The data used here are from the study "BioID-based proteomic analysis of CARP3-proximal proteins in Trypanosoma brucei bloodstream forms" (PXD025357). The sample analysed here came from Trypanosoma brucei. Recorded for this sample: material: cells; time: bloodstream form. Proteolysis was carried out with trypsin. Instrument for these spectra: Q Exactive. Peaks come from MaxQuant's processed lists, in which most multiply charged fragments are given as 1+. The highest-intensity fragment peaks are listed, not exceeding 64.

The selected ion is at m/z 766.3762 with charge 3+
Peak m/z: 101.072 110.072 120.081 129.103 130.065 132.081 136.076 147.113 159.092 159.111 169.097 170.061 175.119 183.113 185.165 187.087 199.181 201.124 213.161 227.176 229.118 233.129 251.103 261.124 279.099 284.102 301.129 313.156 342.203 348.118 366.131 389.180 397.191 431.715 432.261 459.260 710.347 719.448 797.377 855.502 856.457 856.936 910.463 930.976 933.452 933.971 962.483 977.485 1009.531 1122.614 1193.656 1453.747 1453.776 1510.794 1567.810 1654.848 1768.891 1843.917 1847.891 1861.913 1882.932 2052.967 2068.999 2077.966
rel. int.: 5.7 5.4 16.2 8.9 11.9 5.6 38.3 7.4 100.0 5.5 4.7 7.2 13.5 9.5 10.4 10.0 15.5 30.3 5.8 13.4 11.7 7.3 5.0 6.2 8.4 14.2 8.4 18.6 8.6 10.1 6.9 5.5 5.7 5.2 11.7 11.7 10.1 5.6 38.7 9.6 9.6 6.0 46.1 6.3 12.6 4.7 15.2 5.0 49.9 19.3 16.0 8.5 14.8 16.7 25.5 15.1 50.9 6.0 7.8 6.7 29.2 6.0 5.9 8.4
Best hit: EVWNGGSGGPYAIVLSYDKER
Confidence in the match: 0.99
Other contenders: none found
Modifications: none | Bond coverage: 15 of 20
Assignments: 175.119: y1 +R; 432.261: y3 +KE; 710.347: y5 +YD; 797.377: y6 +S; 910.463: y7 +L; 1009.531: y8 +V; 1122.614: y9 +I; 1193.656: y10 +A; 1453.776: y12 +PY; 1510.794: y13 +G; 1567.810: y14 +G; 1654.848: y15 +S; 1768.891: y17 +GG; 1882.932: y18 +N; 2068.999: y19 +W; 229.118: b2 +EV; 933.452: y18-NH3^2+; 397.191: b3-H2O; 201.124: a2; 185.165: int. IV-CO; 213.161: int. IV; 233.129: int. PY-CO; 251.103: int. SY; 261.124: int. PY; 279.099: int. YD; 301.129: int. WN; 348.118: int. SYD-H2O; 366.131: int. SYD; 389.180: int. GPYA; 136.076: imm. Y; 159.092: imm. W